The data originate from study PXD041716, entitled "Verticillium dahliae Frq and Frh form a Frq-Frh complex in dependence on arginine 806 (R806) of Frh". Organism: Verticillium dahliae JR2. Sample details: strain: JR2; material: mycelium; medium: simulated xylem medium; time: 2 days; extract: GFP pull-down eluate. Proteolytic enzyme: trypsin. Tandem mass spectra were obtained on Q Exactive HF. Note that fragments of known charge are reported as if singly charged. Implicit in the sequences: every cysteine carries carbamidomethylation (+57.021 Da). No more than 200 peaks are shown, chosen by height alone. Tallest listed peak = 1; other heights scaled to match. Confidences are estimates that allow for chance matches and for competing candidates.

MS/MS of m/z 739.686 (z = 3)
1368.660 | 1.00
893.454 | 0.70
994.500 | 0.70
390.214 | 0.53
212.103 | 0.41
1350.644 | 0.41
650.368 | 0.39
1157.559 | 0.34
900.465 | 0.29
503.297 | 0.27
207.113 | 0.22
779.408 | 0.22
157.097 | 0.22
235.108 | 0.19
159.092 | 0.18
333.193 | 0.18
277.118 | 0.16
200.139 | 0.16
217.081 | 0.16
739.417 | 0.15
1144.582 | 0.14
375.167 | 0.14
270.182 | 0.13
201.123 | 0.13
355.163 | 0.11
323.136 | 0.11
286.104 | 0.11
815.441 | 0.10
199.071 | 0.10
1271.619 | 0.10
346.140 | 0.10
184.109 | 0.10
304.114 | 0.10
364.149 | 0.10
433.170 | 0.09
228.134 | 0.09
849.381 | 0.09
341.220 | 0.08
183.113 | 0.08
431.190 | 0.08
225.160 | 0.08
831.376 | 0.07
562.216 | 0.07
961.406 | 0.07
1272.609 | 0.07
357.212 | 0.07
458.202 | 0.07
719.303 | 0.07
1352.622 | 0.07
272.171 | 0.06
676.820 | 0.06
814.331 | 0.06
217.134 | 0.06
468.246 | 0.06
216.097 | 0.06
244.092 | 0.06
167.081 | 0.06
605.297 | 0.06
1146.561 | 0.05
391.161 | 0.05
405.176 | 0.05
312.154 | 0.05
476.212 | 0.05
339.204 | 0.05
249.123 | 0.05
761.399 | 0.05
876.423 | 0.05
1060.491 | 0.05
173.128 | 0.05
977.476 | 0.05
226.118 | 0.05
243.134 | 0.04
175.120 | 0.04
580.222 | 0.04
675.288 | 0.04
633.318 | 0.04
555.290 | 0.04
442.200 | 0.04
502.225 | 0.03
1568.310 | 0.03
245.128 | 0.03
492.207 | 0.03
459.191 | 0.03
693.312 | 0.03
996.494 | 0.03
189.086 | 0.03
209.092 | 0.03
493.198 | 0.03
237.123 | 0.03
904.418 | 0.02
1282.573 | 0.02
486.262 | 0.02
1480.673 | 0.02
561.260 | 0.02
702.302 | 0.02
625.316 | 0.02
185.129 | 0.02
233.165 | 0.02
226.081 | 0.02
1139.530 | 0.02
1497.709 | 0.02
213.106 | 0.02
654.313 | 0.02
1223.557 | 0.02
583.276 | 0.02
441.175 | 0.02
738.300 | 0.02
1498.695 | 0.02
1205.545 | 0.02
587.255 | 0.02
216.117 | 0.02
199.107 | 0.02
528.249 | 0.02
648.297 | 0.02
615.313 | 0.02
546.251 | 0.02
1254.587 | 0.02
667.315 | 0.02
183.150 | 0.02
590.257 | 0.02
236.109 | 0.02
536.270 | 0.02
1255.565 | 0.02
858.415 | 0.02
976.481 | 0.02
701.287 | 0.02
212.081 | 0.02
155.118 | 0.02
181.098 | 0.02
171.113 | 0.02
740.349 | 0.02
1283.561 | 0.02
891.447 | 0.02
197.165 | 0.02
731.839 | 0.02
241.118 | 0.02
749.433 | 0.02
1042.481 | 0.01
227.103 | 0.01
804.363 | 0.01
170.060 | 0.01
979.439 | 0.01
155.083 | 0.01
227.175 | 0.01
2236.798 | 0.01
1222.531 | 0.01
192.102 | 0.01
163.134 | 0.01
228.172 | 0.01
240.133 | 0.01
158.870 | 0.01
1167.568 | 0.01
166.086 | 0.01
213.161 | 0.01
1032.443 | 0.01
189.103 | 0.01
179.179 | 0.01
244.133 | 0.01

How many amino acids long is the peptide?
Number of residues: 19.

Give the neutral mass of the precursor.
Mass (neutral) 2216.036 Da, computed as (m/z − 1.00728) × 3.

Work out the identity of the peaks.
y2 = 333.193, y3 = 390.214, y4 = 503.297, y5 = 650.368, y6 = 779.408, y7 = 893.454, y8 = 994.500, y9 = 1157.559, y10 = 1271.619, y11 = 1368.660, y12 = 1497.709, b2 = 157.097, b3 = 270.182, b4 = 357.212, b5 = 486.262, b10 = 1060.491, b11 = 1223.557, y6-H2O = 761.399, y7-NH3 = 876.423, y8-H2O = 976.481, y8-NH3 = 977.476, y10-NH3 = 1254.587, y11-H2O = 1350.644, y12-NH3 = 1480.673, b4-H2O = 339.204, b5-H2O = 468.246, b10-H2O = 1042.481, b11-H2O = 1205.545, int. LG = 171.113, int. LS-CO = 173.128, int. LS-H2O = 183.113, int. PN-CO = 184.109, int. SE-CO = 189.086, int. SE-H2O = 199.071, int. EP-CO = 199.107, int. LS = 201.123, int. SF-CO = 207.113, int. EP-H2O = 209.092, int. PN = 212.103, int. VL = 213.161, int. TN = 216.097, int. SE = 217.081, int. NE-H2O = 226.081, int. EP = 227.103, int. SF = 235.108, int. NE = 244.092, int. FE-CO = 249.123, int. FE = 277.118, int. SES-H2O = 286.104, int. SES = 304.114, int. ESF-H2O = 346.140, int. ESF = 364.149, int. PNY = 375.167, int. NEF = 391.161, int. PNYT = 476.212, int. TNEF = 492.207, int. PNYTN = 590.257, int. PNYTNE = 719.303, W immonium = 159.092, int. PN isotope = 213.106

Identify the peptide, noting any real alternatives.
#1 GVLSESFEPNYTNEFLGWK (99%)

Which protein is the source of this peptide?
Thiamine pyrimidine synthase (BJF96_g6495, A0AA45AKF8), residues 607 to 625 (shared; other genes: 1).

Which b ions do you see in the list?
b2, b3, b4, b5, b10 and b11.

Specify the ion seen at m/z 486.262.
m/z 486.262 corresponds to b5, i.e. the first 5 residues (GVLSE), charge 1+.